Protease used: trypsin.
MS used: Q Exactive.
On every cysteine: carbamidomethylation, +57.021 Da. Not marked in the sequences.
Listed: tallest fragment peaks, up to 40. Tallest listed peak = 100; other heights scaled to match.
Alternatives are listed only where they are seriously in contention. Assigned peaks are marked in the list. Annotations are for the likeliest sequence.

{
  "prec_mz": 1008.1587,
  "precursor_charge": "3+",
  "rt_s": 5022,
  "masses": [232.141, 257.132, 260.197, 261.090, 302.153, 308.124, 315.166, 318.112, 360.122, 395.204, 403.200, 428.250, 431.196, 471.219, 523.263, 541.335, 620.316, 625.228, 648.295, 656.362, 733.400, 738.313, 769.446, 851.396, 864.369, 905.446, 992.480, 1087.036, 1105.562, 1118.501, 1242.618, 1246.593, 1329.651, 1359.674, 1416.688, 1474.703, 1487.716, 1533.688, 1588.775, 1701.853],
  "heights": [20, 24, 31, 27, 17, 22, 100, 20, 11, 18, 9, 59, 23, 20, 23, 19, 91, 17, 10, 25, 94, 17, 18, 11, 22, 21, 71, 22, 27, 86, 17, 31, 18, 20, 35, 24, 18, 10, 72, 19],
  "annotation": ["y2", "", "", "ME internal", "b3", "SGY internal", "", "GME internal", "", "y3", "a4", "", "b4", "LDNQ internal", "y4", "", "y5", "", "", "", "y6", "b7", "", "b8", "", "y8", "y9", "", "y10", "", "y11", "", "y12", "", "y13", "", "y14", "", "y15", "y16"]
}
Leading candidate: LGMESGYILDNQITASSHLSGDLPQYGR
Chance of being right: 0.99
Modifications: none; Chemical formula: C130H204N36O45S; Calculated mass: 3021.4502 Da; Share of listed intensity explained: 57%